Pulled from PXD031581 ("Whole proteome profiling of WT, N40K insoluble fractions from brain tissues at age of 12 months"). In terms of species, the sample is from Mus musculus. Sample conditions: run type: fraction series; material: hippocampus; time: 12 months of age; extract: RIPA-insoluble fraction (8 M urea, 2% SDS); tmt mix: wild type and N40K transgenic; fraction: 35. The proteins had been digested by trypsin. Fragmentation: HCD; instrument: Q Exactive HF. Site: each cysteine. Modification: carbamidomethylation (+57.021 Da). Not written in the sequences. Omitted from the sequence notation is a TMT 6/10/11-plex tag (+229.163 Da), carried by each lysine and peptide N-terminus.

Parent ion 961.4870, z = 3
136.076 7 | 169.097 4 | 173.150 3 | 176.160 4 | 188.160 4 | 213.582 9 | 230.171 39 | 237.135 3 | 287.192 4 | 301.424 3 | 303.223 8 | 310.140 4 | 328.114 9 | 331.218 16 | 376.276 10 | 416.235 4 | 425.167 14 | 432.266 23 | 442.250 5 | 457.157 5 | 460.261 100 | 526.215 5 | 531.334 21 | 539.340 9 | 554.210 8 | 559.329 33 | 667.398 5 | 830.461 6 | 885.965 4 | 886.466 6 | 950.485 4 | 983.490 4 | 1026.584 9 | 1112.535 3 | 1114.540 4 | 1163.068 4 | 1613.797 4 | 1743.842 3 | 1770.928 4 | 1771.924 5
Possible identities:
  TEVPPDDEPAYCPRPVYQYK - 99%
Mods: only the fixed ones; Calculated mass: 2881.4362 Da; Precursor error: +1.0 ppm; Intensity explained: 87%; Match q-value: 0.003; Protein match: Rho GTPase-activating protein 32 (Arhgap32, Q811P8); Location: 1605-1624; Organism: Mus musculus; Order not shown by the fragments: P4-D7, P9-R14, P15-V16
Fragment matches: {"136.076": "Y immonium", "169.097": "int PA", "230.171": "whole tag", "303.223": "a1", "310.140": "int PPD", "328.114": "int PDD", "331.218": "b1", "376.276": "y1", "425.167": "int PPDD", "432.266": "a2", "442.250": "b2-18", "457.157": "int PDDE", "460.261": "b2", "531.334": "a3", "539.340": "y2", "554.210": "int PPDDE", "559.329": "b3", "667.398": "y3", "830.461": "y4", "885.965": "y12(2+)", "886.466": "y12(2+) isotope", "950.485": "y13(2+)", "983.490": "b7", "1026.584": "y6", "1112.535": "b8", "1770.928": "y12", "1771.924": "y12 isotope"}